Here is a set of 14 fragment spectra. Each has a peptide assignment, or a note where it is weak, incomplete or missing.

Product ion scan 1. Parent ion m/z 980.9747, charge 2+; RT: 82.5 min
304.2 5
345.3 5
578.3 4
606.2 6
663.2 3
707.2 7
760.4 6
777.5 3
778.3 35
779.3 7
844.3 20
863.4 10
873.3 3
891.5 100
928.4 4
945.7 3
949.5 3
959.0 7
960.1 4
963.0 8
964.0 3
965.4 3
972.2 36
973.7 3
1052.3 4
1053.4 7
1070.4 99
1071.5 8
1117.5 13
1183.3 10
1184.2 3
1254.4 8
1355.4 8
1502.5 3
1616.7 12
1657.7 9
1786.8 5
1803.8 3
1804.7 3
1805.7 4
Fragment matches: {"y(2)": 304.2, "y(8)": 844.3, "y(10)": 1070.4, "y(11)": 1183.3, "y(12)": 1254.4, "y(14)": 1502.5, "y(15)": 1616.7, "b(1)": 345.3, "b(3)": 606.2, "b(4)": 707.2, "b(5)": 778.3, "b(6)": 891.5, "b(8)": 1117.5, "b(14)": 1657.7, "b(15)": 1786.8, "y(10)-H2O": 1052.3, "y(10)-NH3": 1053.4, "b(5)-H2O": 760.4, "b(6)-H2O": 873.3, "a(3)": 578.3, "a(6)": 863.4, "y(13) or b(11)-NH3": 1355.4, "precursor-H2O^2": 972.2, "b(5) isotope": 779.3, "y(10) isotope": 1071.5, "y(11) isotope": 1184.2}
Leading candidate: (tmt)-DNFTAIPEGTN(-nh3)GVEER
Conf.: 65%
Close rivals: none of these 35%

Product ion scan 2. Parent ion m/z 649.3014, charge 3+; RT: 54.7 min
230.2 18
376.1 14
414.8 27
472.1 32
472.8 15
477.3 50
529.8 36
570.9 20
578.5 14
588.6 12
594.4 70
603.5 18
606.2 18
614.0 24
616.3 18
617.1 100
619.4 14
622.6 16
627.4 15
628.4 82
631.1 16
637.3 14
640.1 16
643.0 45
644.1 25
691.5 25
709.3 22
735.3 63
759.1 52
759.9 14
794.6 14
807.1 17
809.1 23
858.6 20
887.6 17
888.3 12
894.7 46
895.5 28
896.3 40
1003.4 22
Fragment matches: {"y(1)": 376.1, "y(2)": 477.3, "y(4)": 691.5, "y(5)^2": 414.8, "y(6)^2": 472.1, "y(7)^2": 529.8, "y(8)^2": 594.4, "y(10)^2": 709.3, "y(12)^2": 809.1, "b(5)": 759.1, "b(6)": 888.3, "b(7)": 1003.4, "b(9)^2": 628.4, "b(11)^2": 735.3, "b(9)-H2O^2": 619.4, "a(4)": 616.3, "b(5) isotope": 759.9}
Leading candidate: (tmt)-VAEDDEDDDVDTK(tmt) + a sodium ion in place of a proton (+21.982 Da) (site open)
Conf.: 90%

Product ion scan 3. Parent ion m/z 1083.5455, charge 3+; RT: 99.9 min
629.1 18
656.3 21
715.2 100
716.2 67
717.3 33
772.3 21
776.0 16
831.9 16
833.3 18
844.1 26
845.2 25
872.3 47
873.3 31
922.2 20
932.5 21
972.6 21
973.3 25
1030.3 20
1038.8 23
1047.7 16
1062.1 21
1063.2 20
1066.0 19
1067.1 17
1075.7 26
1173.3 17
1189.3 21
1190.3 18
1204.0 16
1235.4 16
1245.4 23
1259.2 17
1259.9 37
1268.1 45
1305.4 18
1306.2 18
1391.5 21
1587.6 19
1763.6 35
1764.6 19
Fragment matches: {"y(4)": 715.2, "y(5)": 844.1, "y(8)": 1305.4, "y(11)^2": 831.9, "y(15)^2": 1038.8, "y(18)^2": 1189.3, "b(4)": 656.3, "b(6)": 872.3, "b(16)^2": 972.6, "y(6) or b(17)^2": 1030.3, "y(7)-NH3 or b(9)": 1173.3, "b(6) isotope": 873.3, "y(8) isotope": 1306.2}
Leading candidate: (tmt)-LTVIDTPGFGDQINNEN(deam)C(cam)WEPIEK(tmt)
Conf.: 60%
Close rivals: (tmt)-LTVIDTPGFGDQINN(deam)ENC(cam)WEPIEK(tmt) 5%; (tmt)-LTVIDTPGFGDQIN(deam)NENC(cam)WEPIEK(tmt) 5%; none of these 30%

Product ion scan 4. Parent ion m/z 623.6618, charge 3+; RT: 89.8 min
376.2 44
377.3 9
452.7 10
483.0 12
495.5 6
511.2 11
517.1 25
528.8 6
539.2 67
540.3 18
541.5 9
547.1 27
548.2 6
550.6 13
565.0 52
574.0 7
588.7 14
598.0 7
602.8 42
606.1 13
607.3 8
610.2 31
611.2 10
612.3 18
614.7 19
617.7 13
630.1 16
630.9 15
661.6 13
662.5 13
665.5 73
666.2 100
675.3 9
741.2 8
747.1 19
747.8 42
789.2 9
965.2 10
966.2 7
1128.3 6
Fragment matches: {"y(1)": 376.2, "y(2)": 539.2, "y(3)": 610.2, "y(4)": 741.2, "y(5)^2": 452.7, "b(8)": 1128.3, "b(8)^2": 565.0, "b(9)^2": 630.1, "b(10)^2": 666.2, "b(11)^2": 747.8, "b(7)^2 or b(3)-H2O": 483.0, "precursor-H2O^3": 617.7, "y(1) isotope": 377.3, "y(2) isotope": 540.3, "y(3) isotope": 611.2}
Leading candidate: (tmt)-GVN(deam)SFMVYMAYK(tmt)
Conf.: 90%
PTMs: a TMT 6/10/11-plex tag on the N-terminus, deamidation on N3 and a TMT 6/10/11-plex tag on K12; Bonds covered: 5 of 11; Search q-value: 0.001; Protein match: Dihydropyrimidinase-related protein 3 (Dpysl3, Q62188); Organism: Mus musculus

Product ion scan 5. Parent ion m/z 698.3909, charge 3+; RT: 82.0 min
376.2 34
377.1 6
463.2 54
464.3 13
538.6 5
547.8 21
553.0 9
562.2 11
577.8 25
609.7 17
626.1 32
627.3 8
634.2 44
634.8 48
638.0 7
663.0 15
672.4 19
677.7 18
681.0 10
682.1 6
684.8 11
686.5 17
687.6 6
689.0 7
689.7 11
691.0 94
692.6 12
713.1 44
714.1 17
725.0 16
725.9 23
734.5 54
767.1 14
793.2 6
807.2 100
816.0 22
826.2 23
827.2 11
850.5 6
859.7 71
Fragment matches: {"y(1)": 376.2, "y(2)": 463.2, "y(3)": 626.1, "y(4)": 713.1, "y(5)": 826.2, "b(7)^2": 577.8, "b(8)^2": 634.8, "b(9)^2": 691.0, "b(10)^2": 734.5, "b(11)^2": 816.0, "b(12)^2": 859.7, "b(2)-H2O": 553.0, "precursor-H2O^3": 692.6, "y(1) isotope": 377.1, "y(2) isotope": 464.3, "y(3) isotope": 627.3, "y(4) isotope": 714.1, "y(5) isotope": 827.2}
Leading candidate: (tmt)-H(cam)FPSVNWLISYSK(tmt)
Conf.: 65%
Close rivals: none of these 35%

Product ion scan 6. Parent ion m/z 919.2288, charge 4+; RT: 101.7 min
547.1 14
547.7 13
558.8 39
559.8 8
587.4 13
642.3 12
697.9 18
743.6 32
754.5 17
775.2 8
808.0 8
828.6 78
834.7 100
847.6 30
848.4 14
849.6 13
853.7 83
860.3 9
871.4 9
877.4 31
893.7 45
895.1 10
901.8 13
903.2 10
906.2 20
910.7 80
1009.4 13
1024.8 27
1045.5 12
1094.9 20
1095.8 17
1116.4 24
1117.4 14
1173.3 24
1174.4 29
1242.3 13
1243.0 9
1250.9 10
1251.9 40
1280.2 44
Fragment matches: {"y(11)^2": 697.9, "y(12)^2": 754.5, "y(14)^2": 901.8, "y(16)^2": 1009.4, "y(21)^3": 834.7, "y(22)^3": 853.7, "y(23)^3": 877.4, "b(4)": 642.3, "b(6)": 860.3, "b(8)": 1045.5, "b(9)": 1116.4, "b(9)^2": 558.8, "b(13)^2": 743.6, "b(9) isotope": 1117.4}
Leading candidate: (tmt)-EGLLSMANAGPNTN(deam)GSQFFITTVPTPHLDGK(tmt)
Conf.: 75%
Close rivals: (tmt)-EGLLSMANAGPN(deam)TNGSQFFITTVPTPHLDGK(tmt) 5%; none of these 20%

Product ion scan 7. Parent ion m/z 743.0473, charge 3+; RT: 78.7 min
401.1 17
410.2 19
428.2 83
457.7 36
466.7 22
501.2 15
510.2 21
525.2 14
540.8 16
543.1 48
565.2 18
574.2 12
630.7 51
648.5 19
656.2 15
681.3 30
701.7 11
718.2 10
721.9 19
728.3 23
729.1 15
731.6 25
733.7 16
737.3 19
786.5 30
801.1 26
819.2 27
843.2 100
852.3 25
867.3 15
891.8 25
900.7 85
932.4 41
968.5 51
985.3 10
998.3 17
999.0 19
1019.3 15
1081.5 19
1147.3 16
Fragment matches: -
Leading candidate: no confident match

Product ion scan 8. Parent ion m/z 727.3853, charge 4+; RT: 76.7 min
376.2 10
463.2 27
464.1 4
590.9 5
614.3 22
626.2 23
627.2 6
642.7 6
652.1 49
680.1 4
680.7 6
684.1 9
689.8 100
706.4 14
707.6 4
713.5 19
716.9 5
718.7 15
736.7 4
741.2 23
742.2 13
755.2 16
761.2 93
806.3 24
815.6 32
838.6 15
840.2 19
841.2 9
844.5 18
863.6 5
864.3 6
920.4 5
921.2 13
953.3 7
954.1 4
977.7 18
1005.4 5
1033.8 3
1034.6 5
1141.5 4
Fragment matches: {"y(1)": 376.2, "y(2)": 463.2, "y(3)": 626.2, "y(4)": 741.2, "y(5)": 840.2, "y(6)": 953.3, "y(14)^2": 920.4, "y(16)^2": 1034.6, "b(11)^2": 755.2, "b(14)^2": 921.2, "b(15)^3": 652.1, "b(16)^2": 1033.8, "b(18)^3": 761.2, "b(19)^3": 815.6, "b(20)^3": 844.5, "b(15)^2 or y(15)^2": 977.7, "y(2) isotope": 464.1, "y(3) isotope": 627.2, "y(4) isotope": 742.2, "y(5) isotope": 841.2, "y(6) isotope": 954.1}
Leading candidate: (tmt)-FNNFSLN(deam)LNTNHGHILVDYSK(tmt)
Conf.: 45%
Close rivals: (tmt)-FNN(deam)FSLNLNTNHGHILVDYSK(tmt) 20%; (tmt)-FN(deam)NFSLNLNTNHGHILVDYSK(tmt) 20%

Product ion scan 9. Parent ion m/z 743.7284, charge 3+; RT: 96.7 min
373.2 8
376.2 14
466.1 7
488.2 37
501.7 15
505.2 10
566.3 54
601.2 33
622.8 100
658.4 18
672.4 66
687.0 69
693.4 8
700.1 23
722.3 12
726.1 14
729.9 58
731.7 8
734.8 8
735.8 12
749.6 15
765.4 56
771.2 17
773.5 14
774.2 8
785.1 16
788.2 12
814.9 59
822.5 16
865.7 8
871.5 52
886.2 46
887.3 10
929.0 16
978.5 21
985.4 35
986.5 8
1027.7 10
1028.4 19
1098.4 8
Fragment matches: {"y(4)": 488.2, "y(5)": 601.2, "y(6)": 700.1, "y(7)": 771.2, "y(8)": 886.2, "y(9)": 985.4, "y(10)": 1098.4, "b(6)^2": 466.1, "b(7)^2": 501.7, "b(8)^2": 566.3, "b(9)^2": 622.8, "b(10)^2": 672.4, "b(11)^2": 729.9, "b(12)^2": 765.4, "b(13)^2": 814.9, "b(14)^2": 871.5, "b(15)^2": 929.0, "b(16)^2": 978.5, "b(17)^2": 1028.4, "y(8) isotope": 887.3, "y(9) isotope": 986.5}
Leading candidate: (tmt)-GH(cam)YTEGAELVDAVLDVVR
Conf.: 70%
Close rivals: (tmt)-GHYTE(cam)GAELVDAVLDVVR 5%; none of these 25%

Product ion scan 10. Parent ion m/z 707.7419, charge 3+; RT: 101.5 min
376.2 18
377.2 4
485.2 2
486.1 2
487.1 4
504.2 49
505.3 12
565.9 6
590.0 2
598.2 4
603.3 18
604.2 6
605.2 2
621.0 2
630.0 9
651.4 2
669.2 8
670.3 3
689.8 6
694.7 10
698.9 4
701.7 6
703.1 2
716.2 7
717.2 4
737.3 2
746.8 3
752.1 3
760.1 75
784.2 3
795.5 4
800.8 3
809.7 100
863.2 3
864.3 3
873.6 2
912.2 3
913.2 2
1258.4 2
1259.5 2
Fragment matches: {"y(1)": 376.2, "y(2)": 504.2, "y(3)": 603.3, "y(4)": 716.2, "y(5)": 863.2, "b(3)": 485.2, "b(4)": 598.2, "b(6)": 784.2, "b(7)": 912.2, "b(8)^2": 565.9, "b(9)": 1258.4, "b(9)^2": 630.0, "b(11)^2": 760.1, "b(12)^2": 809.7, "b(13)^2": 873.6, "b(13)-H2O^2": 864.3, "b(10)-H2O^2 or b(10)-NH3^2": 694.7, "precursor-H2O^3": 701.7, "y(1) isotope": 377.2, "y(2) isotope": 505.3, "y(3) isotope": 604.2, "y(4) isotope": 717.2}
Leading candidate: (tmt)-LAALADQW(diox)QFLVQK(tmt)
Conf.: 90%
PTMs: a TMT 6/10/11-plex tag on the N-terminus, dioxidation on W8 and a TMT 6/10/11-plex tag on K14; Bonds covered: 10 of 13; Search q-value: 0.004; Protein match: Spectrin alpha chain, non-erythrocytic 1 (Sptan1, P16546); Organism: Mus musculus

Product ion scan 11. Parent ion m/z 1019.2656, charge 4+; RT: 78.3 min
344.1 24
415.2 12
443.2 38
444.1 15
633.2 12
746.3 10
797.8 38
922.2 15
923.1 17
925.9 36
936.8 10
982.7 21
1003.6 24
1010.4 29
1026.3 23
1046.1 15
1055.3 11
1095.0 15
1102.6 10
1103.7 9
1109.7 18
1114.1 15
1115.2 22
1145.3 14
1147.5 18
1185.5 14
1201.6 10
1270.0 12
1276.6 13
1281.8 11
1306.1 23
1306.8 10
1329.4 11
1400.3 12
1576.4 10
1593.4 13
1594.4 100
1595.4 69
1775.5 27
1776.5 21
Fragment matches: {"y(17)^2": 925.9, "y(22)^2": 1201.6, "b(16)^2": 1055.3, "b(17)-H2O^2": 1102.6}
Leading candidate: (tmt)-ESESC(cam)DC(cam)LQGFQLTHSLGGGTGSGM(ox)GTLLISK(tmt)IR picked at isotope +3
Conf.: 55%
Close rivals: none of these 45%

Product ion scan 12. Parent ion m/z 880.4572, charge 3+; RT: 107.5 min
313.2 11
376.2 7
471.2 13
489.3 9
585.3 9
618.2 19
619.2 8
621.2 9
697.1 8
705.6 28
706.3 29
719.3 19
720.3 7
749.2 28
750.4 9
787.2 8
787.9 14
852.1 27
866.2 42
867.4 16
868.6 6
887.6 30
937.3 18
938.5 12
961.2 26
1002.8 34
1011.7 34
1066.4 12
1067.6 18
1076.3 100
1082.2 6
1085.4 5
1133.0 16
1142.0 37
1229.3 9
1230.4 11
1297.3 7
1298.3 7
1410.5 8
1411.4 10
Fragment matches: {"y(1)": 376.2, "y(2)": 489.3, "y(4)": 719.3, "y(5)": 866.2, "y(6)": 937.3, "y(7)": 1066.4, "b(3)": 621.2, "b(4)": 749.2, "b(8)^2": 585.3, "b(9)": 1297.3, "b(10)": 1410.5, "b(10)^2": 705.6, "b(11)^2": 787.2, "b(12)^2": 852.1, "b(13)^2": 887.6, "b(14)^2": 961.2, "b(15)^2": 1002.8, "b(16)^2": 1076.3, "b(17)^2": 1133.0, "y(2)-H2O": 471.2, "y(3)-H2O": 618.2, "y(3)-H2O isotope": 619.2, "y(4) isotope": 720.3, "b(4) isotope": 750.4, "y(5) isotope": 867.4, "y(6) isotope": 938.5, "b(9) isotope": 1298.3}
Leading candidate: (tmt)-DLYQMSDSQLYEAFT(-h2o)FLK(tmt)
Conf.: 70%
Close rivals: none of these 30%

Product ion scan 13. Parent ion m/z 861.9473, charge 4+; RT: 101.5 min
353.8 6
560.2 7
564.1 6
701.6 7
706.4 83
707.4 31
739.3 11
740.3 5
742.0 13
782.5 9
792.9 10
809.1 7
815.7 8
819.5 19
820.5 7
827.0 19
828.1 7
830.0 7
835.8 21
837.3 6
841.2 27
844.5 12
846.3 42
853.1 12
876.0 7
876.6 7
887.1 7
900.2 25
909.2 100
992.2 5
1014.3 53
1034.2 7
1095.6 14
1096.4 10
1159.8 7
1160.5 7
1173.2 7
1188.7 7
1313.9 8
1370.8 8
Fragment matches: -
Leading candidate: no peptide assigned

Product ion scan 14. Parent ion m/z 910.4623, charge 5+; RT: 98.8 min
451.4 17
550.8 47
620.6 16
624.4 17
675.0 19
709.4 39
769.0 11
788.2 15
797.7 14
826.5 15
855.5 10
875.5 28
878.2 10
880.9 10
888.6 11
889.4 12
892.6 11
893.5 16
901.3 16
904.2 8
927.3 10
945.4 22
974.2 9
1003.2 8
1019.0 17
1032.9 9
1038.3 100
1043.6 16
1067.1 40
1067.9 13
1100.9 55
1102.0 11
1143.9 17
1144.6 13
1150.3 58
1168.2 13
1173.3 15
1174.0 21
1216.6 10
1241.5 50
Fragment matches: {"y(4)": 769.0, "y(10)^2": 855.5, "y(18)^3": 888.6, "y(22)^3": 1038.3, "y(23)^3": 1067.1, "y(24)^3": 1100.9, "y(25)^3": 1150.3, "b(6)": 788.2, "b(7)": 901.3, "b(9)^2": 550.8, "y(16)^2 or y(27)^3": 1216.6}
Leading candidate: (tmt)-ELSASALQAFTSGNYDAC(cam)LQHLAC(cam)LQDINK(tmt)DDYK(tmt) picked at isotope +1
Conf.: 85%
Close rivals: none of these 15%
PTMs: a TMT 6/10/11-plex tag on the N-terminus, carbamidomethylation on C18, carbamidomethylation on C24, a TMT 6/10/11-plex tag on K30 and a TMT 6/10/11-plex tag on K34; Bonds covered: 9 of 33; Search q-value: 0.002; Protein match: CCR4-NOT transcription complex subunit 10 (Cnot10, Q8BH15); Organism: Mus musculus

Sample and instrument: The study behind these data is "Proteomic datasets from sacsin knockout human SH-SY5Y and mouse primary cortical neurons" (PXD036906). The specimen is from Mus musculus. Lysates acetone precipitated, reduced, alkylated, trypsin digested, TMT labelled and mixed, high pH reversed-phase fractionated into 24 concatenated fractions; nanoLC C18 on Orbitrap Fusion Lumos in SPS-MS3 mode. The peptides come from proteins digested with trypsin. Method used for fragmentation: CID. Expect fragment mass errors of up to 0.5 m/z.